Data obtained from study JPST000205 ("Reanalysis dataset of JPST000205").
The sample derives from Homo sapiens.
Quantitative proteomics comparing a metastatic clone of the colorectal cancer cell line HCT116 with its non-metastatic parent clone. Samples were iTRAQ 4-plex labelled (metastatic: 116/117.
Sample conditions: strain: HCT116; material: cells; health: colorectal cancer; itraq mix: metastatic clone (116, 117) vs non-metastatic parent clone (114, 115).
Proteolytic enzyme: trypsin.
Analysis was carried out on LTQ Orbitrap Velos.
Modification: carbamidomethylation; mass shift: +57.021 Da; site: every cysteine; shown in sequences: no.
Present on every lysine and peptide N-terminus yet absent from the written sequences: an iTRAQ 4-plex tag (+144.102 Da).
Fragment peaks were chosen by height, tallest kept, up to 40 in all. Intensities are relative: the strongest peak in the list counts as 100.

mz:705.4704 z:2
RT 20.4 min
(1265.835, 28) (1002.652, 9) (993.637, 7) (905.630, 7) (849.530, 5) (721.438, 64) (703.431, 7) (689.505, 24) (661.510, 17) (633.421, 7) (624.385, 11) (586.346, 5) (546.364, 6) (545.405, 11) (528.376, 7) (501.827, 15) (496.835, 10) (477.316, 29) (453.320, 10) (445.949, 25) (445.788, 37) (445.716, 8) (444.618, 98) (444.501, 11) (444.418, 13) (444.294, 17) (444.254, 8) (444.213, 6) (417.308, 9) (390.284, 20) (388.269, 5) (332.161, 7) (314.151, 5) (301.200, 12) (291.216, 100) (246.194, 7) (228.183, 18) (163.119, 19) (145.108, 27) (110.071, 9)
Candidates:
1. KKPFSVK (99%)
Chemical formula: C56[13C]12H116N14[15N]4O13
Mass error: +0.7 ppm
Backbone bonds with an ion: 6 of 6
Neutral mass: 1408.926 Da
Fragment matches: y1 at 291.22; y5 at 721.44; y3 at 477.32; cleaved tag at 145.11; b2 at 689.51; y2 at 390.28; a2 at 661.51; b5-H2O++ at 501.83; y4 at 624.39; b1 at 417.31; b5-H2O at 1002.65; y5-H2O at 703.43; y6 at 993.64; internal-PFS at 332.16; internal-PFS-H2O at 314.15